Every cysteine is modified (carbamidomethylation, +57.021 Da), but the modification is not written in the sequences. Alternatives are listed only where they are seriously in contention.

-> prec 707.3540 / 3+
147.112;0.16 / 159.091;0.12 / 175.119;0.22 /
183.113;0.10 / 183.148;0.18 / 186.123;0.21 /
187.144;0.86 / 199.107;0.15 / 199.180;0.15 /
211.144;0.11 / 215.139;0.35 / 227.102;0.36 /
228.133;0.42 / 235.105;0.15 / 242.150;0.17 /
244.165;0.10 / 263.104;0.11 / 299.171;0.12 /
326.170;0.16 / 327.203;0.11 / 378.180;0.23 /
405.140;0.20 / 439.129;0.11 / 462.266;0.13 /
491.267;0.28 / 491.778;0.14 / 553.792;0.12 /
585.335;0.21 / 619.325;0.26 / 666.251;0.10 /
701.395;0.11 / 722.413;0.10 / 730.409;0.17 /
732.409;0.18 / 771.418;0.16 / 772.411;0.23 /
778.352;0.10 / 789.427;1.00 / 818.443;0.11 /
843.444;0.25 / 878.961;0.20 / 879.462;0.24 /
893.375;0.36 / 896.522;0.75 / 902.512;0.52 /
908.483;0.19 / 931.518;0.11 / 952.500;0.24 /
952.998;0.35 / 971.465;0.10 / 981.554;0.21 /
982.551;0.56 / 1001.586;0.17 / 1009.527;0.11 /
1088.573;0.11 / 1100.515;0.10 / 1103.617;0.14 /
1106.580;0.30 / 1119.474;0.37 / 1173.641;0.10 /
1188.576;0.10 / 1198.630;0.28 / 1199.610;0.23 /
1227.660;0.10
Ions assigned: y1 147.112 | b2 228.133 | int(GLQ) 299.171 | int(PEV) 326.170 | b3 327.203 | y3 378.180 | int(CYD) 439.129 | y4 491.267 | y5 619.325 | y6 732.409 | y7-NH3 772.411 | b6 778.352 | y7 789.427 | b7 893.375 | y8 902.512 | y9 1001.586 | b9 1119.474 | y11 1227.660
Top hit: VQVQCYDPEVIGLQLCAK
Probability correct: 99%
Monoisotopic mass: 2119.0442 Da
Mass error: -1.9 ppm
Backbone bonds with an ion: 12 of 17
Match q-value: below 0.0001
Neutral mass: 2119.040 Da
Order taken from the database: V1-Q2, Q4-Y6, P8-E9, C16-A17

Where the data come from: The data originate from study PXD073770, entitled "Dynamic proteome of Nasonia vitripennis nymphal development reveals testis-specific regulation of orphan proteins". The analysed material came from Nasonia vitripennis. The protein sample was treated with trypsin for digestion. Data acquired on Q Exactive HF.